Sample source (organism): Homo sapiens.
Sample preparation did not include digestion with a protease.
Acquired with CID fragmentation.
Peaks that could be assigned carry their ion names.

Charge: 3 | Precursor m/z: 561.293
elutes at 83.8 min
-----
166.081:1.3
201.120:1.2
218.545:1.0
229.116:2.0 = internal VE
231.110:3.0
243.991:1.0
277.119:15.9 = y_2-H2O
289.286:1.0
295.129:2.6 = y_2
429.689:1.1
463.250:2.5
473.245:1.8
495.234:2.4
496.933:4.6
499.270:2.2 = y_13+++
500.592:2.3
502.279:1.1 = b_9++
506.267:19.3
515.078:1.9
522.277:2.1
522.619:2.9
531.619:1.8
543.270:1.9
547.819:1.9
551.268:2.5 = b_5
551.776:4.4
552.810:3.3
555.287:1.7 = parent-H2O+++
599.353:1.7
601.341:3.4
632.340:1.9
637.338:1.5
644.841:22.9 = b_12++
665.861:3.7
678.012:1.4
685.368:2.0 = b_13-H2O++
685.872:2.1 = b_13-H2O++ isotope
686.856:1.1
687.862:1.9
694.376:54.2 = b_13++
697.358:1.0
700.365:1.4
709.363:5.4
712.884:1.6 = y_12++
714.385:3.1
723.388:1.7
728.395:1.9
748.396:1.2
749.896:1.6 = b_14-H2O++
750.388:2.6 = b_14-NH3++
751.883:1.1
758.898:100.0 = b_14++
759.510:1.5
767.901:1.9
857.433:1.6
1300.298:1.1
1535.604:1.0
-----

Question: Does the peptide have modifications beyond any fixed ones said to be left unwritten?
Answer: No, none to report.

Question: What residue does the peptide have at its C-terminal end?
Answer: The residue is phenylalanine (F).

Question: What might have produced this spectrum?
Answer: ADAHRPKLNEGVVEF
Probability: 99%